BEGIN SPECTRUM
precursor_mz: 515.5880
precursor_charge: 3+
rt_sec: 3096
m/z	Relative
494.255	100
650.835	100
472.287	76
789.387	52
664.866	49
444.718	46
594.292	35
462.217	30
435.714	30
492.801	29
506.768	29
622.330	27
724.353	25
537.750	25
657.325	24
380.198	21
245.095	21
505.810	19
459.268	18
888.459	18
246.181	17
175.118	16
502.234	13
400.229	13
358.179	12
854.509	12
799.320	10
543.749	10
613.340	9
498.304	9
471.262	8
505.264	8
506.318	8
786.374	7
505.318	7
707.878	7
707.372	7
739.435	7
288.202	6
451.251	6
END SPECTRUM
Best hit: PM[Oxidation]IIGEEHYNVAR 99%
Error: -2.0 ppm | Explained intensity: 57% | Measured neutral mass: 1543.742 Da | Termini: one end was not made by the enzyme
Assigned peaks: y1 at 175.12 | b2 at 245.10 | b3 at 358.18 | y6 2+ at 380.20 | y7-H2O 2+ at 435.71 | y7 2+ at 444.72 | y4 at 459.27 | b8 2+ at 462.22 | b4 at 471.26 | precursor-CH4SO 3+ at 494.26 | y9 2+ at 537.75 | b9 2+ at 543.75 | y10 2+ at 594.29 | y5 at 622.33 | y11 2+ at 650.84 | b6 at 657.33 | y12 2+ at 724.35 | b7 at 786.37

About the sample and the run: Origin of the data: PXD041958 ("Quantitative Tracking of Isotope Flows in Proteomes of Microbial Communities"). Experimental condition: organism: acid mine drainage microbial community; material: biofilm; time: time point 0; setting: laboratory bioreactor, 40 °C, aerobic. Digestion protease: trypsin. The peptide ions were fragmented by CID; the mass spectrometer was LTQ Orbitrap Velos.